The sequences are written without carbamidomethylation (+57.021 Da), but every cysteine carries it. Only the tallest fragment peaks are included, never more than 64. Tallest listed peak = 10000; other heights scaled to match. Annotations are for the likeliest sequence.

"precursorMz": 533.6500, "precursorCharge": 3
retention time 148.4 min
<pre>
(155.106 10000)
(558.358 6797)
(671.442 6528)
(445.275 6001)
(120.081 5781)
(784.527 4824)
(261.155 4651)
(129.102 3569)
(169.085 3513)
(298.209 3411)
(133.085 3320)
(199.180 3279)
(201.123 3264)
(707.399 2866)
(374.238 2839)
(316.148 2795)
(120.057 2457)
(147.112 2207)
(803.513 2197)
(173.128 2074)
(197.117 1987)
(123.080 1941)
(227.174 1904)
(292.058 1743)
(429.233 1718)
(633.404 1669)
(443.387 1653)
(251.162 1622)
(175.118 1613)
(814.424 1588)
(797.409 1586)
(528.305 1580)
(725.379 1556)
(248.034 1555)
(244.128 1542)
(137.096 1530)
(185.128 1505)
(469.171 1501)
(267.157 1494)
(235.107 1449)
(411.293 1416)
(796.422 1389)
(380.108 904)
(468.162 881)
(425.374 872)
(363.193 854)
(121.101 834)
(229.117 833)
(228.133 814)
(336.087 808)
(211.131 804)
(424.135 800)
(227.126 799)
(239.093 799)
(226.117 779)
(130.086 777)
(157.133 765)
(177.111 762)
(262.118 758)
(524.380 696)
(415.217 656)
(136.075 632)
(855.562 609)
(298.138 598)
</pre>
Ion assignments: 129.102 y1-H2O; 130.086 y1-NH3; 147.112 y1; 157.133 int(AI-CO); 173.128 a2; 185.128 int(AI); 199.180 int(IL-CO); 201.123 b2; 227.174 int(IL); 228.133 int(LN); 229.117 int(DL); 244.128 y2-NH3; 261.155 y2; 298.138 b3-H2O; 298.209 int(AIL); 316.148 b3; 374.238 y3; 411.293 int(AILI); 415.217 int(SDLV); 429.233 b4; 445.275 y4; 528.305 b5; 558.358 y5; 671.442 y6; 725.379 b7-H2O; 784.527 y7; 796.422 b8-H2O; 814.424 b8; 855.562 y8
Top hit: LSDLVNTAILIALNK picked at isotope +1
How sure: 0.85
Other candidates: something unlisted - 0.15
Modifications: none; Elemental formula: C72H128N18O22; Monoisotopic mass: 1596.9451 Da; Share of listed intensity explained: 53%; Bond coverage: 12 of 14; From protein: Nuclear pore complex protein Nup133 (NUP133, Q8WUM0); Protein positions: 660-674; Taxon: Homo sapiens; Observed mass: 1597.928 Da (M+1 peak)

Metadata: This sample is of Homo sapiens origin. Experimental condition: run type: fraction series; strain: HEK293; material: cells; dose: 1 mg peptide; fraction: 02. Proteins were proteolysed with trypsin. Ion dissociation was performed by HCD.